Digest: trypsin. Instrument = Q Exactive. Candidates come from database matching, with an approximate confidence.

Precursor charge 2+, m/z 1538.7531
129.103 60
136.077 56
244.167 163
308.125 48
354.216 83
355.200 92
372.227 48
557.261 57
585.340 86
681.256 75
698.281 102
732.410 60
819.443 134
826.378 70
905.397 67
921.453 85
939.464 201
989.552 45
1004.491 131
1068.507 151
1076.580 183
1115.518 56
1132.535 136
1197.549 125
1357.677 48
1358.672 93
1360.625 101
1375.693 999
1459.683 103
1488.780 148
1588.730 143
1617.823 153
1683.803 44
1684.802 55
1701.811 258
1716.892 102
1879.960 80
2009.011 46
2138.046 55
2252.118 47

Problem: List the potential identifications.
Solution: SGYFNEKLEEYVEIPSDSGISFNVQPK
How sure: 0.99

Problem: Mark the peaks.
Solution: y13 at 1375.69, b14 at 1701.81, b8 at 939.46, y10 at 1076.58, y2 at 244.17, y15 at 1617.82, b9 at 1068.51, y14 at 1488.78, b13 at 1588.73, y7 at 819.44, b10 at 1197.55, b12 at 1459.68, y16 at 1716.89, b6 at 698.28, b11 at 1360.63, y13-NH3 at 1358.67, y3-NH3 at 355.20, y5 at 585.34, b8-H2O at 921.45, y3-H2O at 354.22, y17 at 1879.96, b6-NH3 at 681.26, b7 at 826.38, y1-H2O at 129.10, y6 at 732.41, PSDSGI internal at 557.26, immonium Y at 136.08, b14-H2O iso1 at 1684.80, y19 at 2138.05, b3 at 308.13, y3 at 372.23, y13-H2O at 1357.68, y18 at 2009.01, y9 at 989.55, b14-H2O at 1683.80

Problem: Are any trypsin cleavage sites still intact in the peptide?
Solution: The chain stayed uncut after K7, which makes 1.